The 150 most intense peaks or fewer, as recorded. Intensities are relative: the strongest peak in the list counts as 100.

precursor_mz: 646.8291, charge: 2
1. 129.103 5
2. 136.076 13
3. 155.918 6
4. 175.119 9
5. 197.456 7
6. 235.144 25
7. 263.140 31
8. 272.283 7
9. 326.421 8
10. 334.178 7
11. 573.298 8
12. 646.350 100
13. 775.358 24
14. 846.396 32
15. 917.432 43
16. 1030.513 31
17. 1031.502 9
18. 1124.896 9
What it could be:
1. YVIAASDTAPER (confidence 99%)
Mods: none
Formula: C56H89N15O20
Bonds covered: 6 of 11
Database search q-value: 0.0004
Source protein: Myocardin-related transcription factor B isoform X1 (LOC113501128, A0A7E5WBB5)
Location: 558-569
Taxon: Trichoplusia ni
Assigned peaks:
  175.119 y(1)+
  573.298 y(5)+
  775.358 y(7)+
  846.396 y(8)+
  917.432 y(9)+
  1030.513 y(10)+
  263.140 b(2)+
  235.144 a(2)+
  136.076 immonium Y

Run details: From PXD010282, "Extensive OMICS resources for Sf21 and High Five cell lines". Species in the dataset: Spodoptera frugiperda and Trichoplusia ni. Sample conditions: strain: High Five; material: cells; extract: tryptic peptides, high pH reversed-phase prefractionated; method: MaxQuant Andromeda peak list, HCD FTMS. Digestion enzyme: trypsin. Charge deconvolution was applied to those fragments whose charge was readable.